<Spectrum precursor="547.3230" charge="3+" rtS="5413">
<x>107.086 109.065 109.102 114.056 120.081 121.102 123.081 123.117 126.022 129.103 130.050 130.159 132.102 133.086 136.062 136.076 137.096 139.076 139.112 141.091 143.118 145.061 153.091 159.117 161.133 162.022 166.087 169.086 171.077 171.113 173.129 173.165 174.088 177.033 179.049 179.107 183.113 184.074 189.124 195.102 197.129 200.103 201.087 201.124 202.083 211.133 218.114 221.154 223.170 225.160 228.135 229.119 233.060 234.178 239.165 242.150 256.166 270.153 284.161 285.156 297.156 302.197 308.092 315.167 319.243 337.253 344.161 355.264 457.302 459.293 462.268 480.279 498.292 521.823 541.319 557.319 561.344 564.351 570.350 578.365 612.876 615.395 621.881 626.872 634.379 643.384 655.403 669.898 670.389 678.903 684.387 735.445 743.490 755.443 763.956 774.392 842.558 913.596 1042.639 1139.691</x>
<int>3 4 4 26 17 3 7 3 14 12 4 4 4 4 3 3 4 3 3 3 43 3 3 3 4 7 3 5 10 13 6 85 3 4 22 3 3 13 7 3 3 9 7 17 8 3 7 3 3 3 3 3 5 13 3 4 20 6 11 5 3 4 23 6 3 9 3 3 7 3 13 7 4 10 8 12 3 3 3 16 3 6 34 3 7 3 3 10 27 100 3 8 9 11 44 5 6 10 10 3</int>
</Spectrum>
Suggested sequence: (ac)-AGLNSLEAVKRKIQA
Estimated confidence: 99%
Mods: acetylation on the N-terminus
Molecular formula: C71H126N22O22
Precursor mass error: +3.3 ppm
Share of listed intensity explained: 56%
Backbone bonds with an ion: 12 of 14
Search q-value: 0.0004
From protein: Tropomyosin alpha-4 chain (Tpm4, Q6IRU2)
Position in protein: 2-16
Species: Mus musculus
Peak assignments: {"b1": 114.056, "GL-CO internal": 143.118, "b2": 171.077, "GL internal": 171.113, "SL-CO internal": 173.129, "NS-CO internal": 174.088, "SL-H2O internal": 183.113, "NS-H2O internal": 184.074, "y2-H2O": 200.103, "y2-NH3": 201.087, "SL internal": 201.124, "NS internal": 202.083, "y2": 218.114, "LN internal": 228.135, "IQ internal": 242.150, "a3": 256.166, "b3": 284.161, "GLN internal": 285.156, "LNS-H2O internal": 297.156, "LNS internal": 315.167, "y8++": 457.302, "y4": 459.293, "y9++": 521.823, "precursor-H2O+++": 541.319, "y10++": 578.365, "y11-H2O++": 612.876, "y5": 615.395, "y11++": 621.881, "y12-H2O++": 669.898, "y12-NH3++": 670.389, "y12++": 678.903, "y13++": 735.445, "y6": 743.490, "y14-NH3++": 755.443, "y14++": 763.956, "y7": 842.558, "y8": 913.596, "y9": 1042.639}

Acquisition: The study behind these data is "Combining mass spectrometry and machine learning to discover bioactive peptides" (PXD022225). The material is from Mus musculus. Digestion: none; peptides measured without protease treatment. How were the ions fragmented? By HCD.